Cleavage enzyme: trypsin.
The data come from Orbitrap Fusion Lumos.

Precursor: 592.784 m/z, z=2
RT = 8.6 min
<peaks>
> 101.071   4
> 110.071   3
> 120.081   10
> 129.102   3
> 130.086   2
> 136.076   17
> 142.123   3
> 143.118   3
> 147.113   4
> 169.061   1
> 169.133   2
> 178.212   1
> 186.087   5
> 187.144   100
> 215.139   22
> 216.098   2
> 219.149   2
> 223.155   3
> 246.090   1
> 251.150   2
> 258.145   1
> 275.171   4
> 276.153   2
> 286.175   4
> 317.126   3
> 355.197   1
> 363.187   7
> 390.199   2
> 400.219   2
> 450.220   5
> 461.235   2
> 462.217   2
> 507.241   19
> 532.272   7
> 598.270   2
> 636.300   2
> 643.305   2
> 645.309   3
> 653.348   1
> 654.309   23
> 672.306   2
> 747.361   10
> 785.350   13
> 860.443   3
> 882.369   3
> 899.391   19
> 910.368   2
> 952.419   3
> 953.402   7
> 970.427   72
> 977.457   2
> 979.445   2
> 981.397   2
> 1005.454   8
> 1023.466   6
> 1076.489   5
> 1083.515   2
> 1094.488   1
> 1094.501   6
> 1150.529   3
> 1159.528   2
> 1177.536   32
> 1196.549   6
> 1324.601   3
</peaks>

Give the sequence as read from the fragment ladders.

Precursor: m/z 592.784; charge: 2+; neutral mass: 1183.553 Da.

Take water plus a proton (19.018) as the start and read the y series from the C-terminus:
y1 147.113: +128.095 = K
y2 276.153: +129.040 = E
y3 363.187: +87.034 = S
y4 450.220: +87.033 = S
y5 507.241: +57.021 = G
y6 654.309: +147.068 = F
y7 785.350: +131.041 = M
y8 899.391: +114.041 = N
y9 970.427: +71.036 = A
y10 1083.515: +113.088 = L/I
Difference between MH+ and the last y ion: 101.05 = T

b series | from N-terminus | start H+ (1.007):
b2 215.139: +214.132 = a gap that fits L/I + T (order open)
b3 286.175: +71.036 = A
b4 400.219: +114.044 = N

The peptide in the match is TIANMFGSSEK, at 1183.554 Da by calculation. Note that the steps do not separate L from I.

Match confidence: 99%
Marked peaks:
| m/z | ion |
|---|---|
| 147.113 | y1+ |
| 276.153 | y2+ |
| 363.187 | y3+ |
| 450.220 | y4+ |
| 507.241 | y5+ |
| 654.309 | y6+ |
| 785.350 | y7+ |
| 899.391 | y8+ |
| 970.427 | y9+ |
| 1083.515 | y10+ |
| 215.139 | b2+ |
| 286.175 | b3+ |
| 400.219 | b4+ |
| 129.102 | y1-H2O+ |
| 130.086 | y1-NH3+ |
| 258.145 | y2-H2O+ |
| 636.300 | y6-H2O+ |
| 882.369 | y8-NH3+ |
| 952.419 | y9-H2O+ |
| 953.402 | y9-NH3+ |
| 187.144 | a2+ |
| 186.087 | int. AN |
| 246.090 | int. NM |
| 317.126 | int. ANM |
| 120.081 | F immonium |